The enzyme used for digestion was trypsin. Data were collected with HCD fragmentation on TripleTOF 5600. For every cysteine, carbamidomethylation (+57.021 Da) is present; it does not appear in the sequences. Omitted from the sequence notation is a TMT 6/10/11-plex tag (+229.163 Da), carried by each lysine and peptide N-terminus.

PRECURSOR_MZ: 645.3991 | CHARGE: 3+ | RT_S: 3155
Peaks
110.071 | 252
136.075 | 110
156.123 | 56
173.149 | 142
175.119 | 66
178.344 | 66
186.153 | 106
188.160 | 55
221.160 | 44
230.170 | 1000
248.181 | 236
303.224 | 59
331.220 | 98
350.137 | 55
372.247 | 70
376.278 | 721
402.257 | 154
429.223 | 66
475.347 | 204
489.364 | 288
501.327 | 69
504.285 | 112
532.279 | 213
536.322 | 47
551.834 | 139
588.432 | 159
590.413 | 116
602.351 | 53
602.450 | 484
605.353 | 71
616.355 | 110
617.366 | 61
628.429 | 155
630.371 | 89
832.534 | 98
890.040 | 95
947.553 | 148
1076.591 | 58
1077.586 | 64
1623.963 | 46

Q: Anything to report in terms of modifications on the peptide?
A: Nope.

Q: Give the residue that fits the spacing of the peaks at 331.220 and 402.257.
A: The gap amounts to 71.037; the matching residue is alanine (A) at residue mass 71.037.

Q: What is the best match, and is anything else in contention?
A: TAVEKDEITLK, confident, 99%

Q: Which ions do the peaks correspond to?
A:
y(1): 376.278
y(2): 489.364
y(3): 590.413
y(5): 832.534
b(1): 331.220
b(2): 402.257
b(3): 501.327
b(4): 630.371
b(6)++: 551.834
b(7)++: 616.355
a(1): 303.224
tag ion: 230.170